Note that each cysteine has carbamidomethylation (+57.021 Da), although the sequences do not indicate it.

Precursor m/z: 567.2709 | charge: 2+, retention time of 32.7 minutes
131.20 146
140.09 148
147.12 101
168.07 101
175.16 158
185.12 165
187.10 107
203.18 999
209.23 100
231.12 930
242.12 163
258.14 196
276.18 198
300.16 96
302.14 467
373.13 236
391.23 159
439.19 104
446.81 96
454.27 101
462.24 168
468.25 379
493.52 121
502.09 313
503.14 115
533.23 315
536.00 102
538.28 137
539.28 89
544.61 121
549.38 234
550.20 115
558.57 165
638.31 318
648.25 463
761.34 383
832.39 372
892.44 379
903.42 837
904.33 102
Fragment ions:
- 147.12: y1
- 276.18: y2
- 391.23: y3
- 462.24: y4
- 533.23: y5
- 648.25: y6
- 761.34: y7
- 832.39: y8
- 903.42: y9
- 231.12: b2
- 302.14: b3
- 373.13: b4
- 468.25: b5-H2O
- 203.18: a2
- 258.14: y2-H2O or y5-H2O++
- 558.57: prec-H2O++
- 904.33: y9 13C
Candidate: TEAAIDAADEK
Assignment confidence: 0.99
Other contenders: none found
Mods: none | Formula: C46H76N12O21 | Mass error: +2.2 ppm | Explained intensity: 65% | Taxon: Salmonella phage | Precursor neutral mass: 1132.527 Da | Order taken from the database: T1-E2

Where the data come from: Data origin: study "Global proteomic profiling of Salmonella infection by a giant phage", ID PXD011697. This one is from Salmonella phage SPN3US. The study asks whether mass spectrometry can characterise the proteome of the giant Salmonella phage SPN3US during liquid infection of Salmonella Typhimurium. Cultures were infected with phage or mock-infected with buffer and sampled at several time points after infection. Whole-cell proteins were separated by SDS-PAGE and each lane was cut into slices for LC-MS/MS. Sample details: material: cells; medium: M9CA medium with glucose. Proteolytic enzyme: trypsin. Analysis was carried out on Orbitrap Fusion Lumos. Low-resolution MS/MS; allow 0.5 m/z on fragment masses.